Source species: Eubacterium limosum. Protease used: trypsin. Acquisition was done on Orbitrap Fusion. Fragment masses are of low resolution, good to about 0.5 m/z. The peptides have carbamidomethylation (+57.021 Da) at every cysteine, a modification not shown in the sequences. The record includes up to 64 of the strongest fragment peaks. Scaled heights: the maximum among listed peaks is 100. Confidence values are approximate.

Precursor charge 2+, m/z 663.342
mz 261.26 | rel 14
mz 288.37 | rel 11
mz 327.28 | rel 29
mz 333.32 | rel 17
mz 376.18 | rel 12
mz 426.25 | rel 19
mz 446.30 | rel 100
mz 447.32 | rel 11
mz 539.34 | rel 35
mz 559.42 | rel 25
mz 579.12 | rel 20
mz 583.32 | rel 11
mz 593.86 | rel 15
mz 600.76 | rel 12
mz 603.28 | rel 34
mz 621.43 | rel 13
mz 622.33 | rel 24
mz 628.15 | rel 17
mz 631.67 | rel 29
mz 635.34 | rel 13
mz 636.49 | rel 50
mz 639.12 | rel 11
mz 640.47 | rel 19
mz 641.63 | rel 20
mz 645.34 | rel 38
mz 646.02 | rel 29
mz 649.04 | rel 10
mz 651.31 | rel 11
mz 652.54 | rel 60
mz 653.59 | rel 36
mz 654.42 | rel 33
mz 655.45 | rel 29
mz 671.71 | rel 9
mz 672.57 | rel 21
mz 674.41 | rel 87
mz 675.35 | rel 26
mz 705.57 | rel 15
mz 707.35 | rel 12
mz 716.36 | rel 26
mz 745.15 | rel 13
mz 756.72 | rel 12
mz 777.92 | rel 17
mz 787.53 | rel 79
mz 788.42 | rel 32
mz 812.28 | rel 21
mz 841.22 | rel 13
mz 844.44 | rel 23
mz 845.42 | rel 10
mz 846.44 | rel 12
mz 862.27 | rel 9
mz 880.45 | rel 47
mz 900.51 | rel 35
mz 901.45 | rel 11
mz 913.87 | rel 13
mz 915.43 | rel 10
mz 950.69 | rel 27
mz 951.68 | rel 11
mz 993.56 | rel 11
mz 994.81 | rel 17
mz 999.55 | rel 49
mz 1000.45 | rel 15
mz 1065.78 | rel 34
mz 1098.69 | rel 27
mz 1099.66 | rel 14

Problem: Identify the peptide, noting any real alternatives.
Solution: M[Oxidation]LDYDLIITGR (prob. 99%)

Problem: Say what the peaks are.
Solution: 261.26 -> b2 | 333.32 -> y3 | 376.18 -> b3 | 446.30 -> y4 | 447.32 -> y4 isotope | 539.34 -> b4 | 559.42 -> y5 | 672.57 -> y6 | 787.53 -> y7 | 788.42 -> y7 isotope | 880.45 -> b7 | 950.69 -> y8 | 951.68 -> y8 isotope | 993.56 -> b8 | 1065.78 -> y9

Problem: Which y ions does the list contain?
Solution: y3, y4, y5, y6, y7, y8 and y9.

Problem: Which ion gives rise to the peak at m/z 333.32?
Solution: You are looking at y3 at m/z 333.32, which corresponds to the last 3 residues (TGR), charge 1+.